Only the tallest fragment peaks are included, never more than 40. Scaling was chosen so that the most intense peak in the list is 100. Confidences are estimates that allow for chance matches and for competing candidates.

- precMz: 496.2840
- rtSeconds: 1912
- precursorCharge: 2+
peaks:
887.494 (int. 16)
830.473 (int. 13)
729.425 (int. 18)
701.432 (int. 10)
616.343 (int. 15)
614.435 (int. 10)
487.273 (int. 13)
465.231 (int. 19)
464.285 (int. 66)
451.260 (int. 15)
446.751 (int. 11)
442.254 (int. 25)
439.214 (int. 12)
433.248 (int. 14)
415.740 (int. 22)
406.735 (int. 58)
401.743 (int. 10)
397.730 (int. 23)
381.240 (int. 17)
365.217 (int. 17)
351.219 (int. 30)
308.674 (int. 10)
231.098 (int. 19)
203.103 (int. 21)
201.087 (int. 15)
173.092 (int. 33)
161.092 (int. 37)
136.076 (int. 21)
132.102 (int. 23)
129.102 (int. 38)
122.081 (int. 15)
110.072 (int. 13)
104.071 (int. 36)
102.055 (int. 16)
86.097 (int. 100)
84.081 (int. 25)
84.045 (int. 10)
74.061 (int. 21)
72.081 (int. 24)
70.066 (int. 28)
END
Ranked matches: {"TEM(ox)LKRVV": "90%"}
Modifications: oxidation on M3; Elemental formula: C42H78N12O13S; Precursor mass error: +0.2 ppm; Matched intensity: 37%; Bond coverage: 2 of 7; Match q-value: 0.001; Protein match: CXXC-type zinc finger protein 5 (CXXC5, Q7LFL8); Protein's organism: Homo sapiens; Precursor neutral mass: 990.553 Da; Order taken from the database: T1-E2, L4-V8
Peaks accounted for: 614.435 -> y5, 381.240 -> y6^2+ +M(ox), 231.098 -> b2 +TE, 74.061 -> a1, 203.103 -> a2, 464.285 -> precursor-64^2+, 487.273 -> precursor-18^2+, 72.081 -> immonium V, 84.045 -> immonium E-18, 84.081 -> immonium K-17, 86.097 -> immonium L/I, 102.055 -> immonium E

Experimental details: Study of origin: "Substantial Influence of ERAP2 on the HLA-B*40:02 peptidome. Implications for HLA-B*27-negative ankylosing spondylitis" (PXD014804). The sample is from Homo sapiens. The sample: strain: HMy2.C1R transfected with HLA-B*40:02; material: B lymphoblastoid cells; extract: HLA class I-bound peptides (W6/32 immunoaffinity, acid elution). The peptides were not produced by a protease digestion step. Spectra from Q Exactive, fragmentation method HCD.